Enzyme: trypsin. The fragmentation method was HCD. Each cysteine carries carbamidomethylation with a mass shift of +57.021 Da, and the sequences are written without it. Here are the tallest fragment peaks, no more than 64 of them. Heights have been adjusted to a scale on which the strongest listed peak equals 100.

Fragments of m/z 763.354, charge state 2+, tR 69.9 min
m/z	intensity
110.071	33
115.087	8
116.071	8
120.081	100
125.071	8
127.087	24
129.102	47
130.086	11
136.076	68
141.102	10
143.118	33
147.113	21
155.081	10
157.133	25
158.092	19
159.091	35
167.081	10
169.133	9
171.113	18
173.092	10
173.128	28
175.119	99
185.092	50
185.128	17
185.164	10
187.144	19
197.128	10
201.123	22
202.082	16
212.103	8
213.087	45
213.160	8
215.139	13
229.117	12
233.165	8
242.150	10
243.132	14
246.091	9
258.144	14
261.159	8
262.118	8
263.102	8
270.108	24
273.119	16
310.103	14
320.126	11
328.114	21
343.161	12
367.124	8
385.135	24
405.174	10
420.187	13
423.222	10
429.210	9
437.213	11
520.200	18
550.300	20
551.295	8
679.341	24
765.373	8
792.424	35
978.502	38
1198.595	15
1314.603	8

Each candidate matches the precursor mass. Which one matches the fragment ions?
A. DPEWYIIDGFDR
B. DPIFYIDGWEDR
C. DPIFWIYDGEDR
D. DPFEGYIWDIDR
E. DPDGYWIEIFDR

E, that is, DPDGYWIEIFDR.

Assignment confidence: very high
Fragment assignments:
- 120.081: immonium F
- 136.076: immonium Y
- 158.092: y1-NH3
- 159.091: immonium W
- 175.119: y1
- 185.092: a2
- 213.087: b2
- 215.139: int IE-CO
- 233.165: int IF-CO
- 243.132: int IE
- 261.159: int IF
- 263.102: int FD
- 270.108: int PDG
- 273.119: y2-NH3
- 310.103: b3-H2O
- 328.114: b3
- 367.124: b4-H2O
- 385.135: b4
- 420.187: y3-NH3
- 429.210: int WIE
- 437.213: y3
- 550.300: y4
- 679.341: y5
- 792.424: y6
- 978.502: y7
- 1198.595: y9